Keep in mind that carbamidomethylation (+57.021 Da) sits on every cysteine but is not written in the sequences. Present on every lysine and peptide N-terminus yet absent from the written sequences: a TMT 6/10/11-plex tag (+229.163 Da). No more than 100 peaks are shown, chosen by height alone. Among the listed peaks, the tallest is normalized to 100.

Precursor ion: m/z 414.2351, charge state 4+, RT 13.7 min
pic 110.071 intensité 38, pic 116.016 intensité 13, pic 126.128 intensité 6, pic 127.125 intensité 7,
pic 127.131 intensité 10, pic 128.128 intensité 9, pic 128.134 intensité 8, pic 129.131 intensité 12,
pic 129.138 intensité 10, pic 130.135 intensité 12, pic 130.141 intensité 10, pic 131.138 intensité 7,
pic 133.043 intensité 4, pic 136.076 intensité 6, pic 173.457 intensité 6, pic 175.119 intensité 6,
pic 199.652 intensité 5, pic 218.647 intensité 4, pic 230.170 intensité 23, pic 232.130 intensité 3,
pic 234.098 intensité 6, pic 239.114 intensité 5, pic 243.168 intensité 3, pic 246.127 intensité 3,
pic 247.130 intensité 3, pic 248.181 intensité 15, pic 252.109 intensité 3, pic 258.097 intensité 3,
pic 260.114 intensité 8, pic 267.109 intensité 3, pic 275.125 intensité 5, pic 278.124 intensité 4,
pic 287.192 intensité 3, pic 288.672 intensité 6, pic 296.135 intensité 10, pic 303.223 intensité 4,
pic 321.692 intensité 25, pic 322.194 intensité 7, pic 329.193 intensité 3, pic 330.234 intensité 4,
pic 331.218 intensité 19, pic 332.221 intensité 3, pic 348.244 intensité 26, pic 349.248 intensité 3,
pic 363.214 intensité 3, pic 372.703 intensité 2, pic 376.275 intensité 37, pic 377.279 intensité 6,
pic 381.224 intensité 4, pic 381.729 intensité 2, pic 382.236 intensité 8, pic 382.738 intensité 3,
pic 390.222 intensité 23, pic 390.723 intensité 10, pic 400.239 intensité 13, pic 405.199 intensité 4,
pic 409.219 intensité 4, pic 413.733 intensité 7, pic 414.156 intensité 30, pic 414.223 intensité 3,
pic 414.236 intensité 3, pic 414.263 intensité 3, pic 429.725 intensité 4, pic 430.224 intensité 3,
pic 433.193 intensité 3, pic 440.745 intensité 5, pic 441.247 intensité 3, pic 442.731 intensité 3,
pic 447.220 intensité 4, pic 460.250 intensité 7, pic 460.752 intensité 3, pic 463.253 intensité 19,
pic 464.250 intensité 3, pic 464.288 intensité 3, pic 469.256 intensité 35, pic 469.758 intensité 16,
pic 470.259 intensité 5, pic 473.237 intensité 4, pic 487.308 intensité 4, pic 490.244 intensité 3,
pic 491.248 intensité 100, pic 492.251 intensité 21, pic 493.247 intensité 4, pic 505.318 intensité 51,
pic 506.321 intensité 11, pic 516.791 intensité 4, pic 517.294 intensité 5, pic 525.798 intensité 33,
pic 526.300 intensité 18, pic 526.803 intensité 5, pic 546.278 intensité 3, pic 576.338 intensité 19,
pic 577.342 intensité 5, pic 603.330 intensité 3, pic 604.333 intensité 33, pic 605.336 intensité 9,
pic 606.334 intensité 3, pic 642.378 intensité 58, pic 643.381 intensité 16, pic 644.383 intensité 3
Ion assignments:
376.275 → y1 +K
505.318 → y2 +E
642.378 → y3 +H
321.692 → y3++
390.222 → y4++ +H
440.745 → y5++ +T
469.256 → y6++ +G
525.798 → y7++ +L
331.218 → b1 +T
491.248 → b2 +C
604.333 → b3 +I
487.308 → y2-H2O
460.250 → y6-H2O++
516.791 → y7-H2O++
473.237 → b2-H2O
303.223 → a1
463.253 → a2
576.338 → a3
414.236 → prec++++
239.114 → internal TH
247.130 → internal HH-CO
267.109 → internal HE
275.125 → internal HH
278.124 → internal GTH-H2O
296.135 → internal GTH
409.219 → internal LGTH
433.193 → internal GTHH
110.071 → H immonium
133.043 → C(cam) immonium
230.170 → intact tag
126.128 → tag reporter
127.125 → tag reporter
127.131 → tag reporter
128.128 → tag reporter
128.134 → tag reporter
129.131 → tag reporter
129.138 → tag reporter
130.135 → tag reporter
130.141 → tag reporter
131.138 → tag reporter
322.194 → y3++ isotope
332.221 → b1 isotope
377.279 → y1 isotope
390.723 → y4++ isotope
441.247 → y5++ isotope
460.752 → y6-H2O++ isotope
469.758 → y6++ isotope
470.259 → y6++ 2nd isotope
492.251 → b2 isotope
506.321 → y2 isotope
517.294 → y7-H2O++ isotope
526.300 → y7++ isotope
526.803 → y7++ 2nd isotope
577.342 → a3 isotope
605.336 → b3 isotope
643.381 → y3 isotope
644.383 → y3 2nd isotope
Best hit: TCILGTHHEK
Chance of being right: 0.99
Mods: only the fixed ones
Calculated monoisotopic mass: 1652.9074 Da
Explained intensity: 77%
Bond coverage: 9 of 9
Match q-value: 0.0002
Protein: Huntingtin-interacting protein 1 (HIP1, O00291)
Organism: Homo sapiens
Precursor neutral mass: 1652.911 Da
Order not fixed by the main ion series: none

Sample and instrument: The biological source of the sample is Homo sapiens. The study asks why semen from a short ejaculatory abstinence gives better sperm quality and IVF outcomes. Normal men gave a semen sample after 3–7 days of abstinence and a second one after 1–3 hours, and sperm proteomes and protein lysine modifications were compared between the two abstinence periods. Sample conditions: material: sperm from semen; clinical group: normal. The digestion used trypsin. The mass spectrometer used was Orbitrap Fusion, with HCD as the fragmentation method.